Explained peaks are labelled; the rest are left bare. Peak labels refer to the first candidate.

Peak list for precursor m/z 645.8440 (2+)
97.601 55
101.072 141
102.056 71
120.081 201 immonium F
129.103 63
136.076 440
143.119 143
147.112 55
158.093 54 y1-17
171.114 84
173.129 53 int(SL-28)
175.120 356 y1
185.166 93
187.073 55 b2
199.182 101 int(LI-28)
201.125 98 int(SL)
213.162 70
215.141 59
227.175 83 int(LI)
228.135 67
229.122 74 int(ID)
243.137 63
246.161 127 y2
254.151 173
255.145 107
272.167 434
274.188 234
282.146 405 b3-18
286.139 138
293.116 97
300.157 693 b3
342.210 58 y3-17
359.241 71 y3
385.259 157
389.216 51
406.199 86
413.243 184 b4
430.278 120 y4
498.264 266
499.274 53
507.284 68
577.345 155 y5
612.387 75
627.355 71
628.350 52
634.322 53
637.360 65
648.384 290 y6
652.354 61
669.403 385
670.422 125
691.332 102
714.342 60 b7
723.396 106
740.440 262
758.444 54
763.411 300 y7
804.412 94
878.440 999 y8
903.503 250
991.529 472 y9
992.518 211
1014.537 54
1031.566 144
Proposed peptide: (+27.99)-ASLIDDAFALAR
Posterior probability: 85%
Not ruled out: none close
Formula: C57H91N15O19
Calculated mass: 1289.6616 Da
Precursor error: +9.2 ppm
Backbone bonds with an ion: 10 of 11
From protein: Glutamyl aminopeptidase (ENPEP, Q07075)
Position in protein: 656-667
Species: Homo sapiens
Measured neutral mass: 1289.673 Da
Order not fixed by the main ion series: A1-S2

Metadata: Derived from Homo sapiens. Experimental condition: material: kidney biopsy, formalin-fixed paraffin-embedded; clinical group: focal segmental glomerulosclerosis (children). Proteins were digested with trypsin. Recorded with HCD fragmentation (instrument: Q Exactive HF).